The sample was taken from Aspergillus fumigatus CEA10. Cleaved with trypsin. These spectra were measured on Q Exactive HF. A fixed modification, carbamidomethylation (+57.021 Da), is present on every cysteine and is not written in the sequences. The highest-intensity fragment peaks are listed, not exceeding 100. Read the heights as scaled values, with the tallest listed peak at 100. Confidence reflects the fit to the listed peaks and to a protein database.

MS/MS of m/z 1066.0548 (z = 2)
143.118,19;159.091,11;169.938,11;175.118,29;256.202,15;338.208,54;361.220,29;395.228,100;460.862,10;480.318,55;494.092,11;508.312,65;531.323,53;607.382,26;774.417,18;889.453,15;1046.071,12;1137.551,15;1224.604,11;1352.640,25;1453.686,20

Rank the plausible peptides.
[Gln->pyro-Glu]-QILGIVATGASTFDQDGISVR
Confidence: firm

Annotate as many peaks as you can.
175.118,y1
338.208,b3
361.220,y3
395.228,b4
480.318,a5
508.312,b5
531.323,y5
607.382,b6
774.417,y7
1137.551,y10
1352.640,y13
1453.686,y14

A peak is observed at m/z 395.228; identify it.
At m/z 395.228 the ion is b4, which denotes the first 4 residues (QILG), charge 1+.

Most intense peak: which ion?
m/z 395.228 is labelled b4, which refers to the first 4 residues (QILG), charge 1+.

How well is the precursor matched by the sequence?
Calculation gives m/z 1066.0551, hence an error of -0.3 ppm.